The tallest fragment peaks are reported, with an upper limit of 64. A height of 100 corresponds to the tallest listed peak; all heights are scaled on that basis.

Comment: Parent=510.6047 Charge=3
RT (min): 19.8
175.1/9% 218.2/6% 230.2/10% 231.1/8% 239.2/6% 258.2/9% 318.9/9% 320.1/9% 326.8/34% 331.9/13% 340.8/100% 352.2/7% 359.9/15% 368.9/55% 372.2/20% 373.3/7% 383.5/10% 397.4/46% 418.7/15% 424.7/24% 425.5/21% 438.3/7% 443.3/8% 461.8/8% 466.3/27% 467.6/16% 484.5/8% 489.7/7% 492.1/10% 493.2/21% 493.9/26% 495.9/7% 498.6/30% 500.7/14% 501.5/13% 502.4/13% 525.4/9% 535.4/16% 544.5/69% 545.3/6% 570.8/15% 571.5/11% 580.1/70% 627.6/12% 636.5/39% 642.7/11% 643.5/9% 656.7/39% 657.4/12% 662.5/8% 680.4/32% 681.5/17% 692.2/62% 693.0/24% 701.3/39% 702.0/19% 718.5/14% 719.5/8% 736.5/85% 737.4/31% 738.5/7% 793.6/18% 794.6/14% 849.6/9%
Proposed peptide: (pyro)-QFLATHLPHFHAK (very high, 99%)
Mods: cyclisation to pyroglutamate on the N-terminus | Error: -1.1 ppm | Bond coverage: 9 of 12 | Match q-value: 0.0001 | Protein: Large ribosomal subunit protein mL43 (Tb04.3I12.430, Q583E5) | Organism: Trypanosoma brucei
Annotation:
218.2,y2
368.9,y6^2+
372.2,b3
373.3,b3 isotope
443.3,b4
493.9,y8^2+
502.4,y4
544.5,y9^2+ or b5
580.1,y10^2+
636.5,y11^2+
656.7,b11^2+
692.2,b12^2+
736.5,y6
737.4,y6 isotope
849.6,y7

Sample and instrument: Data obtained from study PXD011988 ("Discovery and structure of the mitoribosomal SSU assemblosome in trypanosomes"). The sample analysed here came from Trypanosoma brucei brucei TREU927. Sample conditions: strain: TREU927; material: affinity-purified mitoribosomal small subunit assembly intermediate. Cleavage enzyme: trypsin. Run on LTQ Orbitrap Elite. Fragment masses are of low resolution, good to about 0.5 m/z.